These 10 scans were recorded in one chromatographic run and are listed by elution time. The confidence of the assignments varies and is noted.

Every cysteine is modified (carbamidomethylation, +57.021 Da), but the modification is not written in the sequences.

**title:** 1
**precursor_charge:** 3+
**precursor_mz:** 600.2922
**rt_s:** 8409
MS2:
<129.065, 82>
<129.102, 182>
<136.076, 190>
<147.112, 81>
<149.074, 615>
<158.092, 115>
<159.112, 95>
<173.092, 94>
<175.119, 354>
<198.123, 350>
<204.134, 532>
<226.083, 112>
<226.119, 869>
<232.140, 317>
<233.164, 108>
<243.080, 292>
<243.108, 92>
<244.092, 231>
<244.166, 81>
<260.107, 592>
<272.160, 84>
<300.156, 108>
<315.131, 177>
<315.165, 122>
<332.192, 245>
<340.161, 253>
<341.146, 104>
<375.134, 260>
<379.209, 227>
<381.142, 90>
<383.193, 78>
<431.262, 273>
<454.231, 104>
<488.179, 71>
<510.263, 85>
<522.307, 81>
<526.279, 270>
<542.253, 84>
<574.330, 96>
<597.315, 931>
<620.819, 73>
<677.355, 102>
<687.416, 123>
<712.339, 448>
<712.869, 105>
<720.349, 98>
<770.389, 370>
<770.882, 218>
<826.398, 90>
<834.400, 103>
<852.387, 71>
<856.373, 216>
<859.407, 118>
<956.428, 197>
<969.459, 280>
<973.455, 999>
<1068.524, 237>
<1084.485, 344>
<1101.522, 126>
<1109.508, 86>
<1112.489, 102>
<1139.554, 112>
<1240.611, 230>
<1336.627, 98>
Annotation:
m/z 147.112: y1 +K
m/z 204.134: y2 +G
m/z 332.192: y3 +Q
m/z 431.262: y4 +V
m/z 856.373: y8
m/z 969.459: y9 +I
m/z 1068.524: y10 +V
m/z 1139.554: y11 +A
m/z 1240.611: y12 +T
m/z 620.819: y12^2
m/z 677.355: y13^2 +I
m/z 712.869: y14^2 +A
m/z 770.389: y15^2 +D
m/z 834.400: y16^2 +Q
m/z 260.107: b2 +MQ
m/z 375.134: b3 +D
m/z 129.102: y1-H2O
m/z 315.165: y3-NH3
m/z 243.080: b2-NH3
m/z 272.160: internal-TAV
m/z 300.156: internal-DAI
m/z 315.131: internal-QDA
Possible peptides:
1) MQDAITAVINSSDVQGK and a sodium ion in place of a proton (+21.982 Da), position not fixed by the fragments (0.90)

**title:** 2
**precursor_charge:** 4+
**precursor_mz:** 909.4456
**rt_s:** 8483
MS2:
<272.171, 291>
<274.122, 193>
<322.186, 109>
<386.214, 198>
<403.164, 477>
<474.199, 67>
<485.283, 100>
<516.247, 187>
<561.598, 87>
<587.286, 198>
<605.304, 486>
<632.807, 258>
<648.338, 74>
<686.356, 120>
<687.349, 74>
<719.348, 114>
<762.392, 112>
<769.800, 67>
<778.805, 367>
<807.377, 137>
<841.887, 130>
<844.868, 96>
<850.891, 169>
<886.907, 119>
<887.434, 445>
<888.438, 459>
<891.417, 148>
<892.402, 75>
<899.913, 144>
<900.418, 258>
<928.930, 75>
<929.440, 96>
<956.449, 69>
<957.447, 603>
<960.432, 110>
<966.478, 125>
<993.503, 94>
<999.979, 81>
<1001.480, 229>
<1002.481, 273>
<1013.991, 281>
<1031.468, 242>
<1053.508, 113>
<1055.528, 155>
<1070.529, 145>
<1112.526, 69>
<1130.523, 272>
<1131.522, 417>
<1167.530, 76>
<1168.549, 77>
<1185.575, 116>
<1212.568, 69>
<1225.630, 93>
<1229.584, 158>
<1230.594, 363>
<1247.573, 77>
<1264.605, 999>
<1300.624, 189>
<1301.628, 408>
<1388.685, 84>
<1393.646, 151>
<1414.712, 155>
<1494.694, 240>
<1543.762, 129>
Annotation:
m/z 272.171: y2 +PR
m/z 386.214: y3 +N
m/z 485.283: y4 +V
m/z 762.392: y6 +NY
m/z 966.478: y8 +GF
m/z 1053.508: y9 +S
m/z 1264.605: y11 +PN
m/z 632.807: y11^2
m/z 1393.646: y12 +E
m/z 1494.694: y13 +T
m/z 1112.526: y31^3
m/z 960.432: b8
m/z 1031.468: b9 +A
m/z 807.377: b15^2
m/z 850.891: b16^2 +S
m/z 900.418: b17^2 +V
m/z 928.930: b18^2 +G
m/z 957.447: b19^2 +G
m/z 1013.991: b20^2 +I
m/z 1070.529: b21^2 +I
m/z 1185.575: b23^2 +TE
m/z 1247.573: y11-NH3
m/z 841.887: b16-H2O^2
m/z 891.417: b17-H2O^2
Possible peptides:
1) RAAEYMTHAPNGSINSVGGIITEPNSGFNYVNPR picked at isotope +1 (0.99)
Elemental formula: C157H241N47O51S

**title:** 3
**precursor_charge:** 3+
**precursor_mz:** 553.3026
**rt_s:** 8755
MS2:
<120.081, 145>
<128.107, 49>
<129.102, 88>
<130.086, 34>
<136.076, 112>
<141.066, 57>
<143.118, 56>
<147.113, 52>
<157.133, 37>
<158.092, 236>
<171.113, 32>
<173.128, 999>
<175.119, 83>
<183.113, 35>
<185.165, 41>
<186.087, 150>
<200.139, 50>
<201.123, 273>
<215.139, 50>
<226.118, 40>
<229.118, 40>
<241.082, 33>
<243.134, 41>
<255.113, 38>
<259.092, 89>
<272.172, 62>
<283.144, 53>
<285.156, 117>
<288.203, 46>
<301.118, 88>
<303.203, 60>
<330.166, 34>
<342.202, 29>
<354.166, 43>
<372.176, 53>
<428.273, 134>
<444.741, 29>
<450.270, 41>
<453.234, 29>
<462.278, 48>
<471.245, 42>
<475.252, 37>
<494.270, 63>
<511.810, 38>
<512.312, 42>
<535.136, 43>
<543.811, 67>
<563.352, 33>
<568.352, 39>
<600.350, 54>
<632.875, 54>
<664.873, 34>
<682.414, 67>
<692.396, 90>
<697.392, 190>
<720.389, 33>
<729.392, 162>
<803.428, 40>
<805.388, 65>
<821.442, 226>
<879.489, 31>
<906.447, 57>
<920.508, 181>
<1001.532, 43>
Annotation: no ion series assigned
Possible peptides: not identified

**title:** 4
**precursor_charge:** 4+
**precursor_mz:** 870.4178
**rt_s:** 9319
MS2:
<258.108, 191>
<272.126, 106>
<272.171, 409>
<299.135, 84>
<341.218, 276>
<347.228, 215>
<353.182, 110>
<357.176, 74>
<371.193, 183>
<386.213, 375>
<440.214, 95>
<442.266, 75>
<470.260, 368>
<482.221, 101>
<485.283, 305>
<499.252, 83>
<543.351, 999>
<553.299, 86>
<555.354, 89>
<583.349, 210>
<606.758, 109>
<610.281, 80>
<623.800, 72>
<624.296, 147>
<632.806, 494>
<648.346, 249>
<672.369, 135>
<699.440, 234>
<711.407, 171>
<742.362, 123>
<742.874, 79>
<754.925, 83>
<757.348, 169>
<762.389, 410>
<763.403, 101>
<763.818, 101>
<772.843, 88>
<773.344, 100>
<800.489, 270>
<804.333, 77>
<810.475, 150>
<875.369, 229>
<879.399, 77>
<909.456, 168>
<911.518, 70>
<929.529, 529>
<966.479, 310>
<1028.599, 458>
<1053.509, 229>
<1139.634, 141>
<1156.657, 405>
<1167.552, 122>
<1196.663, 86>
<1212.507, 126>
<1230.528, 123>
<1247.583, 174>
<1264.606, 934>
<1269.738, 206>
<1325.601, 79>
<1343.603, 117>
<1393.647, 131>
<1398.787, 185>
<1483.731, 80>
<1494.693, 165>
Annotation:
m/z 272.171: y2 +PR
m/z 386.213: y3 +N
m/z 485.283: y4 +V
m/z 648.346: y5 +Y
m/z 762.389: y6 +N
m/z 909.456: y7 +F
m/z 966.479: y8 +G
m/z 1053.509: y9 +S
m/z 1167.552: y10 +N
m/z 1264.606: y11 +P
m/z 632.806: y11^2
m/z 1393.647: y12 +E
m/z 1494.693: y13 +T
m/z 272.126: b3 +AAE
m/z 804.333: b7
m/z 875.369: b8 +A
m/z 1230.528: b12
m/z 1343.603: b13 +I
m/z 772.843: b15^2 +NS
m/z 879.399: b18^2 +VGG
m/z 1247.583: y11-NH3
m/z 623.800: y11-H2O^2
m/z 624.296: y11-NH3^2
m/z 1212.507: b12-H2O
m/z 606.758: b12-H2O^2
m/z 1325.601: b13-H2O
m/z 299.135: internal-PNS
m/z 341.218: internal-GGII
m/z 773.344: b15^2 13C
Possible peptides:
1) AAEYMTHAPNGSINSVGGIITEPNSGFNYVNPR picked at isotope +1 (0.99)
Elemental formula: C151H229N43O50S

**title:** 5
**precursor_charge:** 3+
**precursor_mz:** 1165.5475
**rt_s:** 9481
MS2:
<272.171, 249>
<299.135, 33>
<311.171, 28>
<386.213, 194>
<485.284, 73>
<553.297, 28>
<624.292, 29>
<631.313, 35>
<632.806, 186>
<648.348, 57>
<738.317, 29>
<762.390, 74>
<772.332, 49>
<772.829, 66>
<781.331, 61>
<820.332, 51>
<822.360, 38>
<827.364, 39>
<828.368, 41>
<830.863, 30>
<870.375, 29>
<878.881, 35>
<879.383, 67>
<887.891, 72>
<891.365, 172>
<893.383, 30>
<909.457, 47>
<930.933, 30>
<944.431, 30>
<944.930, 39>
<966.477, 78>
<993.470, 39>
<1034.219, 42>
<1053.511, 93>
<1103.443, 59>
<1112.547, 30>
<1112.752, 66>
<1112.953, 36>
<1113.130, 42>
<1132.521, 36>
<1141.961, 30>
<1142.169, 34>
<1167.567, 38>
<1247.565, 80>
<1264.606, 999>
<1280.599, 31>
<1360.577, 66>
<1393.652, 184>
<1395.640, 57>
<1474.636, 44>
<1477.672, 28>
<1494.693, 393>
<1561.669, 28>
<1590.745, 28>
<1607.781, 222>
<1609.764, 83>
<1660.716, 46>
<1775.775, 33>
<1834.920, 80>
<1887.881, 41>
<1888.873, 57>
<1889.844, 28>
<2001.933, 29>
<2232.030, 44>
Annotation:
m/z 272.171: y2 +PR
m/z 386.213: y3 +N
m/z 485.284: y4 +V
m/z 648.348: y5 +Y
m/z 762.390: y6 +N
m/z 909.457: y7 +F
m/z 966.477: y8 +G
m/z 1053.511: y9 +S
m/z 1167.567: y10 +N
m/z 1264.606: y11 +P
m/z 632.806: y11^2
m/z 1393.652: y12 +E
m/z 1494.693: y13 +T
m/z 1607.781: y14 +I
m/z 1834.920: y17 +GGI
m/z 820.332: b7
m/z 891.365: b8 +A
m/z 1103.443: b10 +PN[Deamidated]
m/z 1360.577: b13 +GSI
m/z 1474.636: b14 +N
m/z 1561.669: b15 +S
m/z 781.331: b15^2
m/z 1660.716: b16 +V
m/z 830.863: b16^2
m/z 887.891: b18^2 +GG
m/z 1887.881: b19 +I
m/z 944.431: b19^2
m/z 631.313: y5-NH3
m/z 1247.565: y11-NH3
m/z 624.292: y11-NH3^2
m/z 1477.672: y13-NH3
m/z 1590.745: y14-NH3
m/z 827.364: b8-CH4SO
m/z 772.332: b15-H2O^2
m/z 772.829: b15-NH3^2
m/z 822.360: b16-NH3^2
m/z 878.881: b18-H2O^2
m/z 879.383: b18-NH3^2
m/z 299.135: internal-PNS
m/z 311.171: internal-VNP
m/z 828.368: b8-CH4SO 13C
m/z 944.930: b19^2 13C
m/z 1888.873: b19 13C
Possible peptides:
1) AAEYM[Oxidation]THAPN[Deamidated]GSINSVGGIITEPNSGFNYVNPR (0.95)
Elemental formula: C151H228N42O52S; Precursor error: -0.1 ppm

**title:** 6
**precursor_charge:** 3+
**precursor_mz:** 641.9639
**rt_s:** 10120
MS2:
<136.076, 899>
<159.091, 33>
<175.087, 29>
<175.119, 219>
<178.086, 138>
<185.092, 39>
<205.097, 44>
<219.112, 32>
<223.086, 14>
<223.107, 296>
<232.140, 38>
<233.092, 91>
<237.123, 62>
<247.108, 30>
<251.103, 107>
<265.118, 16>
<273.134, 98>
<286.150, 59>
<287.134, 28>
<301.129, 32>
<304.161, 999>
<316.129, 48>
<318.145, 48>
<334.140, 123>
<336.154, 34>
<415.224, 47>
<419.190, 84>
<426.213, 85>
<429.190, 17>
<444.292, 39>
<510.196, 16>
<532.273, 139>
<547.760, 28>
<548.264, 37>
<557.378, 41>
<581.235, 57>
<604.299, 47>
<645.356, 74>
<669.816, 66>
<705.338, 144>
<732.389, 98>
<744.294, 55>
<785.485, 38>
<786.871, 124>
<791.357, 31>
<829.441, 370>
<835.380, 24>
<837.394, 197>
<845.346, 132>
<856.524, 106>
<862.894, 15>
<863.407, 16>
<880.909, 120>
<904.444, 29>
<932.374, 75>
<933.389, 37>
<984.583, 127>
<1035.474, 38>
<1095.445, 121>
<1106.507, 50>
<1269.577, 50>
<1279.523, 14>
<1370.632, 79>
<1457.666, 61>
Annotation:
m/z 175.119: y1 +R
m/z 304.161: y2 +E
m/z 419.190: y3 +D
m/z 532.273: y4 +L
m/z 645.356: y5 +I
m/z 732.389: y6 +S
m/z 829.441: y7 +P
m/z 415.224: y7^2
m/z 547.760: y10^2 +AGD[Cation:Na]
m/z 604.299: y11^2 +L
m/z 669.816: y12^2 +M
m/z 705.338: y13^2 +A
m/z 786.871: y14^2 +Y
m/z 837.394: y15^2 +T
m/z 880.909: y16^2 +S
m/z 251.103: b2 +YS
m/z 1095.445: b10
m/z 1279.523: b12 +PS
m/z 286.150: y2-H2O
m/z 287.134: y2-NH3
m/z 233.092: b2-H2O
m/z 334.140: b3-H2O
m/z 223.107: a2
m/z 185.092: internal-PS
m/z 237.123: internal-TY-CO
m/z 247.108: internal-TY-H2O
m/z 265.118: internal-TY
m/z 318.145: internal-TYA-H2O
m/z 336.154: internal-TYA
m/z 136.076: imm. Y
m/z 548.264: y10^2 13C
Possible peptides:
1) YSTYAMLAGDPSILDER and a sodium ion in place of a proton (+21.982 Da), position not fixed by the fragments (0.90)

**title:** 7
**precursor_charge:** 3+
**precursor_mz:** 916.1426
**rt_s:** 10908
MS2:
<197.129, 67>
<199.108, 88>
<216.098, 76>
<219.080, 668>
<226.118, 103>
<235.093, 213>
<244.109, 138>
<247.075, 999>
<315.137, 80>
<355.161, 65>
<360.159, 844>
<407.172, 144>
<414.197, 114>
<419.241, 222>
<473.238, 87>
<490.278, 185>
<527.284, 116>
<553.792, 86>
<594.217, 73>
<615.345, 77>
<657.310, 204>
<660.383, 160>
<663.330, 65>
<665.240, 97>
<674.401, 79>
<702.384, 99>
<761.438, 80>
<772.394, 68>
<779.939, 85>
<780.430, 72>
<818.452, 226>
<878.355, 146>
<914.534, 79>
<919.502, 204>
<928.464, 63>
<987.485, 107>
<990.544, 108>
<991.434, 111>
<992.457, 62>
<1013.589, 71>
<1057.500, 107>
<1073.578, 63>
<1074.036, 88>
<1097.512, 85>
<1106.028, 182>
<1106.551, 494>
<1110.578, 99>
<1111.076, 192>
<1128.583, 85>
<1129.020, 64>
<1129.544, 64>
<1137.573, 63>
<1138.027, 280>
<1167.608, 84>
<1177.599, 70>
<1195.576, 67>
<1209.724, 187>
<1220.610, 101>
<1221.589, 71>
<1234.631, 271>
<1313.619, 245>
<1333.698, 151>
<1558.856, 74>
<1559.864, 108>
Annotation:
m/z 615.345: y6
m/z 702.384: y7 +S
m/z 914.534: y9 +VL
m/z 1013.589: y10 +V
m/z 1209.724: y12 +PV
m/z 1558.856: y15 +PN[Deamidated]H
m/z 779.939: y15^2
m/z 1110.578: y20^2
m/z 199.108: b2 +TP
m/z 414.197: b4 +SQ
m/z 527.284: b5 +I
m/z 1111.076: y20^2 13C
m/z 1559.864: y15 13C
Possible peptides:
1) TPSQIWQEAFPN[Deamidated]HPVVVLSGPNLSK (0.80)

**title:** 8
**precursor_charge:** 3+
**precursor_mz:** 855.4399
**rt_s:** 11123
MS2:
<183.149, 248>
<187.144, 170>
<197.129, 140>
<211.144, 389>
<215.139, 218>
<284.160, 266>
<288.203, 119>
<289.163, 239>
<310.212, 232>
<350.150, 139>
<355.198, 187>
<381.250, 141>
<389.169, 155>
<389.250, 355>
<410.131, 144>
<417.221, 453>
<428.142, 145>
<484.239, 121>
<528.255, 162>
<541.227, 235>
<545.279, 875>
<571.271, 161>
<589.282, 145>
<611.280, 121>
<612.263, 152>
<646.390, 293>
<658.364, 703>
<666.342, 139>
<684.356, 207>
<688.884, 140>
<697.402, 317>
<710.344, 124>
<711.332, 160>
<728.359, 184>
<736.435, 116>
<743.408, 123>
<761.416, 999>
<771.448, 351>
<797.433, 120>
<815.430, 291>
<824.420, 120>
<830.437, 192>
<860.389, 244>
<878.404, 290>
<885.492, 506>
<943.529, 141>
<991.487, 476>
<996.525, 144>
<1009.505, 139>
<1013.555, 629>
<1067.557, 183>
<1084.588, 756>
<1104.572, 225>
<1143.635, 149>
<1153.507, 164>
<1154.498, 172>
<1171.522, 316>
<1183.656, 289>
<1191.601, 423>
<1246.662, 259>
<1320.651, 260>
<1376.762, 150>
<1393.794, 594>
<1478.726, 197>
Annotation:
m/z 289.163: y2 +NR
m/z 417.221: y3 +Q
m/z 545.279: y4 +Q
m/z 658.364: y5 +I
m/z 771.448: y6 +L
m/z 885.492: y7 +N
m/z 1183.656: y10 +IAN
m/z 1393.794: y12 +PL
m/z 697.402: y12^2
m/z 728.359: b8
m/z 1171.522: b13
m/z 528.255: y4-NH3
m/z 1376.762: y12-NH3
m/z 688.884: y12-NH3^2
m/z 428.142: b5-NH3
m/z 541.227: b6-NH3
m/z 611.280: b7-H2O
m/z 612.263: b7-NH3
m/z 710.344: b8-H2O
m/z 711.332: b8-NH3
m/z 1153.507: b13-H2O
m/z 1154.498: b13-NH3
Possible peptides:
1) NN[Deamidated]GTGIAVGDEAAPLIANNLIQQNR (0.85)
Elemental formula: C107H178N34O39; Precursor error: -0.5 ppm

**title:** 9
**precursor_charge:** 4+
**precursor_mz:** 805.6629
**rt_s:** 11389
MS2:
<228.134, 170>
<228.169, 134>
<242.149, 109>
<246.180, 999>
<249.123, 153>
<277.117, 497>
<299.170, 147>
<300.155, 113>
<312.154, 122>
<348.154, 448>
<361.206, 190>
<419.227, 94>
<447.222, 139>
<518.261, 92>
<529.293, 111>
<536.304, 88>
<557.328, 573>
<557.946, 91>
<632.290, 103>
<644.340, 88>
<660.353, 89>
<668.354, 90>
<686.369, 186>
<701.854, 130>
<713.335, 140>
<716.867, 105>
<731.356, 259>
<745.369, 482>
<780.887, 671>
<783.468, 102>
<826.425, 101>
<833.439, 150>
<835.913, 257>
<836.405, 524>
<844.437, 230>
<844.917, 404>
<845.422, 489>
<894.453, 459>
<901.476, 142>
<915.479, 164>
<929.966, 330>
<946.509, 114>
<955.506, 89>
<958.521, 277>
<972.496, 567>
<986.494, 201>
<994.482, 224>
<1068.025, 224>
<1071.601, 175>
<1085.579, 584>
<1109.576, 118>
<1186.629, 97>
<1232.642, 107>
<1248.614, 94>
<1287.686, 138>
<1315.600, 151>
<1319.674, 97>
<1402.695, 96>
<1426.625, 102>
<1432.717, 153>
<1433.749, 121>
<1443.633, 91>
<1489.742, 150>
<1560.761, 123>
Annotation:
m/z 246.180: y2 +VK
m/z 361.206: y3 +D
m/z 557.328: y5 +PV
m/z 686.369: y6 +E
m/z 958.521: y9 +GSK
m/z 1071.601: y10 +L
m/z 536.304: y10^2
m/z 1186.629: y11 +D
m/z 1287.686: y12 +T
m/z 644.340: y12^2
m/z 1402.695: y13 +D
m/z 701.854: y13^2
m/z 1489.742: y14 +S
m/z 745.369: y14^2
m/z 1560.761: y15 +A
m/z 780.887: y15^2
m/z 844.917: y16^2 +Q
m/z 894.453: y17^2 +V
m/z 929.966: y18^2 +A
m/z 994.482: y19^2 +E
m/z 1068.025: y20^2 +F
m/z 228.169: b2 +VK
m/z 731.356: b7
m/z 844.437: b8 +I
m/z 915.479: b9 +A
m/z 972.496: b10 +G
m/z 1085.579: b11 +I
m/z 1232.642: b12 +F
m/z 1432.717: b14 +EA
m/z 716.867: b14^2
m/z 845.422: b25^3
m/z 668.354: y6-H2O
m/z 835.913: y16-H2O^2
m/z 836.405: y16-NH3^2
m/z 826.425: b8-H2O
m/z 228.134: internal-VQ
m/z 242.149: internal-IAG
m/z 249.123: internal-FE-CO
m/z 277.117: internal-FE
m/z 299.170: internal-AVQ
m/z 300.155: internal-EAV
m/z 312.154: internal-PVD
m/z 348.154: internal-FEA
m/z 447.222: internal-GIFE
Possible peptides:
1) VKSESGE[Methyl]IAGIFEAVQASDTDLGSKEPVDVK (0.40)
2) VKSE[Methyl]SGEIAGIFEAVQASDTDLGSKEPVDVK (0.40)
The doubt is over which residue is modified.

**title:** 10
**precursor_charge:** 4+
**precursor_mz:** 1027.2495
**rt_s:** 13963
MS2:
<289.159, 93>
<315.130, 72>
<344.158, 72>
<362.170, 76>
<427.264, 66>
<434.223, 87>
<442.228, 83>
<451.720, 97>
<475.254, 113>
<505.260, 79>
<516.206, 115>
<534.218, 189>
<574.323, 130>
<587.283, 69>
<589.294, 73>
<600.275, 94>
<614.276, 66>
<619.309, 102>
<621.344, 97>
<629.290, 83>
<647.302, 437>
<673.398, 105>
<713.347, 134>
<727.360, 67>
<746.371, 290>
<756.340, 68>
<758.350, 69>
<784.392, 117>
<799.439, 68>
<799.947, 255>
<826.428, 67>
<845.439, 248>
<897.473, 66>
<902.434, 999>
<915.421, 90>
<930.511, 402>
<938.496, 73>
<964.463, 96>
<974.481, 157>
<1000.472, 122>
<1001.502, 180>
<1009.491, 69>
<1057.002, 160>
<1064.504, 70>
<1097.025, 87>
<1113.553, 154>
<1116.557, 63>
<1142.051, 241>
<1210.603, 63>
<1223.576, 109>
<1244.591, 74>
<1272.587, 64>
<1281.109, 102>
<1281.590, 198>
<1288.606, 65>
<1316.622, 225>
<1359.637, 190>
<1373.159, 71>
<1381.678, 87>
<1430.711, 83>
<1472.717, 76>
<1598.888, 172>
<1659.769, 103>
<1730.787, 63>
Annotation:
m/z 434.223: y4
m/z 505.260: y5 +A
m/z 619.309: y6 +N
m/z 902.434: y8 +PW
m/z 451.720: y8^2
m/z 1001.502: y9 +V
m/z 1430.711: y13
m/z 784.392: y14^2 +H
m/z 964.463: y17^2 +VCT
m/z 1057.002: y19^2 +NA
m/z 1113.553: y20^2 +L
m/z 1142.051: y21^2 +G
m/z 1223.576: y22^2 +Y
m/z 1281.109: y23^2 +D
m/z 1316.622: y24^2 +A
m/z 1373.159: y25^2 +I
m/z 534.218: b5
m/z 647.302: b6 +I
m/z 746.371: b7 +V
m/z 845.439: b8 +V
m/z 974.481: b9 +E
m/z 1288.606: b12 +GEQ
m/z 1359.637: b13 +A
m/z 1472.717: b14 +I
m/z 1272.587: y23-NH3^2
m/z 516.206: b5-H2O
m/z 629.290: b6-H2O
m/z 315.130: internal-GEQ
m/z 344.158: internal-NASA
m/z 362.170: internal-PTY
m/z 442.228: internal-EQAI
m/z 475.254: internal-PTYI
m/z 574.323: internal-PTYIV
Possible peptides:
1) GDPTYIVVEGEQAIADYGLNAVCTHLGCVVPWNASAEK picked at isotope +2 (0.90)
Elemental formula: C180H275N47O59S2

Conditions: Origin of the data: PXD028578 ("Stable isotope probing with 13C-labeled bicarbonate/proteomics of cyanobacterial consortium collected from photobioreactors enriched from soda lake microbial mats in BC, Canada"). The sample was prepared from Phormidium sp. OSCR. Cell pellets lysed in SDT buffer with bead beating and heating; FASP tryptic digestion; nanoLC on 50 cm PepMap C18 column, 260 min gradient, Q Exactive Plus Orbitrap; 13C/12C of peptides by Calis-p. The sample: material: cell pellet; treatment: 13C-bicarbonate (2% 13C); setting: stirred photobioreactor, 16:8 h light:dark. The sample was digested using trypsin. Precursors were fragmented using HCD.